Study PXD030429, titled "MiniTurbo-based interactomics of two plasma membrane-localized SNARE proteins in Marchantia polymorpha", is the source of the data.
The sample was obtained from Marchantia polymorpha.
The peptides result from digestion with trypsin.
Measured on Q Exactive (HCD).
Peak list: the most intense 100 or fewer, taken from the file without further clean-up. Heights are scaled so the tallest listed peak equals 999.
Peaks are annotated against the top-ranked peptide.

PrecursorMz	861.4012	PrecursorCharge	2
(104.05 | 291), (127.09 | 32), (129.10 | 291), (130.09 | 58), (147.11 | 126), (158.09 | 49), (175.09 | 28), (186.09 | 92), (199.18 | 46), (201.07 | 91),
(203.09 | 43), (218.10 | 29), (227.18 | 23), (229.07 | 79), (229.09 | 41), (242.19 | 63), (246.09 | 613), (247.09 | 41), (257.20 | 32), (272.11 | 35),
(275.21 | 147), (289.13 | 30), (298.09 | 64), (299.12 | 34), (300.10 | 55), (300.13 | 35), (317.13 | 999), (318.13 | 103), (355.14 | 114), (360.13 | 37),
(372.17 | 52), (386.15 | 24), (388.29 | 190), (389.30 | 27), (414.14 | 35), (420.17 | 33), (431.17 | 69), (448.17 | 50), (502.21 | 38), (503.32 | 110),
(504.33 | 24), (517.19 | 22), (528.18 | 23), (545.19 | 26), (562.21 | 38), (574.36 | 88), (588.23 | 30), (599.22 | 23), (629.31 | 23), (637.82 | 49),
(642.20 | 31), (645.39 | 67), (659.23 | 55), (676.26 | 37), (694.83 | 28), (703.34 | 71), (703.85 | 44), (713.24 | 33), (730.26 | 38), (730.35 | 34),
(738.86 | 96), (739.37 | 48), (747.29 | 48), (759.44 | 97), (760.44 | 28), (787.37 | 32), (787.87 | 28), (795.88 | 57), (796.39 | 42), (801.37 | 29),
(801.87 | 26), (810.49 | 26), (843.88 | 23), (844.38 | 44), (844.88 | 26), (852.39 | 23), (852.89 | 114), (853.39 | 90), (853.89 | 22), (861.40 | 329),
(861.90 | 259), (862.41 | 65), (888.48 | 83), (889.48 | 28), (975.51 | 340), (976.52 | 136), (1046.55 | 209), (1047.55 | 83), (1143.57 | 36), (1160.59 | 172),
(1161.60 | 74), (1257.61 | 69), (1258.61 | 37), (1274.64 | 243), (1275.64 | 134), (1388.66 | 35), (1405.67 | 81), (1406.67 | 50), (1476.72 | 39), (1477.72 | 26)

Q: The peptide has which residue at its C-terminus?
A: Lysine, symbol K.

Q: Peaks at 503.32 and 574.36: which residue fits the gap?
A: The residue matching the gap of 71.04 is alanine (A), residue mass 71.04.

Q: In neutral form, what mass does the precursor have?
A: In daltons, 1720.788, from (m/z − 1.00728) × 2.

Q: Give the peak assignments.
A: 104.05 imm. M, 129.10 y1-H2O, 130.09 y1-NH3, 147.11 y1, 158.09 internal NA-CO, 175.09 internal AM-CO, 186.09 internal NA, 203.09 internal AM, 218.10 a2, 229.07 b2-NH3, 229.09 internal NN, 242.19 internal LK, 246.09 b2, 247.09 b2 13C, 257.20 y2-H2O, 275.21 y2, 289.13 a3, 299.12 b3-H2O, 300.10 b3-NH3, 300.13 internal NNA, 317.13 b3, 318.13 b3 13C, 360.13 internal MNN, 388.29 y3, 389.30 y3 13C, 420.17 a4, 431.17 internal NAMN, 448.17 b4, 503.32 y4, 504.33 y4 13C, 545.19 b5-NH3, 562.21 b5, 574.36 y5, 629.31 y12-NH3²⁺, 637.82 y12²⁺, 645.39 y6, 659.23 b6-NH3, 676.26 b6, 694.83 y13-NH3²⁺, 703.34 y13²⁺, 703.85 y13²⁺ 13C, 730.35 y14-NH3²⁺, 738.86 y14²⁺, 739.37 y14²⁺ 13C, 747.29 b7, 759.44 y7, 760.44 y7 13C, 787.37 y15-NH3²⁺, 787.87 y15-NH3²⁺ 13C, 795.88 y15²⁺, 796.39 y15²⁺ 13C, 852.39 p-H2O²⁺, 852.89 p-NH3²⁺, 853.39 p-NH3²⁺ 13C, 861.40 p²⁺, 861.90 p²⁺ 13C, 862.41 p²⁺ 13C2, 888.48 y8, 889.48 y8 13C, 975.51 y9, 976.52 y9 13C, 1046.55 y10, 1047.55 y10 13C, 1143.57 y11-NH3, 1160.59 y11, 1161.60 y11 13C, 1257.61 y12-NH3, 1258.61 y12-NH3 13C, 1274.64 y12, 1275.64 y12 13C, 1388.66 y13-NH3, 1405.67 y13, 1406.67 y13 13C, 1476.72 y14, 1477.72 y14 13C

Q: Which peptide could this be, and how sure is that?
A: MNAMNNASENAADLKK, probability 0.99

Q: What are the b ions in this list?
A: b2, b3, b4, b5, b6 and b7.

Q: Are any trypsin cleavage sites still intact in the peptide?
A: Number missed: 1, directly after K15.